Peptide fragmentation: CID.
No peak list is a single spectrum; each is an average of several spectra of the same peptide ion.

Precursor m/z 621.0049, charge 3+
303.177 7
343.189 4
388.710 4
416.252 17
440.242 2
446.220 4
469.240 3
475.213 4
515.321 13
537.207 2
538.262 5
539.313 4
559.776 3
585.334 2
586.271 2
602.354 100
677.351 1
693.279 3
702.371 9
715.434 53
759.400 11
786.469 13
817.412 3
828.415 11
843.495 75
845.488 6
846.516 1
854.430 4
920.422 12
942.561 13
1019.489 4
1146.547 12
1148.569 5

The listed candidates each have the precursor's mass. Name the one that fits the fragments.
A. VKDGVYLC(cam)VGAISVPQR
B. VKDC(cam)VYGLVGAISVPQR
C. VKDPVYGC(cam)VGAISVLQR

Option: C; peptide: VKDPVYGC(cam)VGAISVLQR. Count of matched b and y ions: 3 for A, 3 for B and 16 for C.

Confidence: 0.99
Annotation:
- y(2), 303.177
- b(3), 343.189
- y(3), 416.252
- b(4), 440.242
- int(DPVY), 475.213
- y(4), 515.321
- b(10)++, 538.262
- b(5), 539.313
- y(5)-NH3, 585.334
- y(5), 602.354
- b(6), 702.371
- y(6), 715.434
- b(7), 759.400
- y(7), 786.469
- y(15)++, 817.412
- y(8), 843.495
- y(9), 942.561
- b(11), 1146.547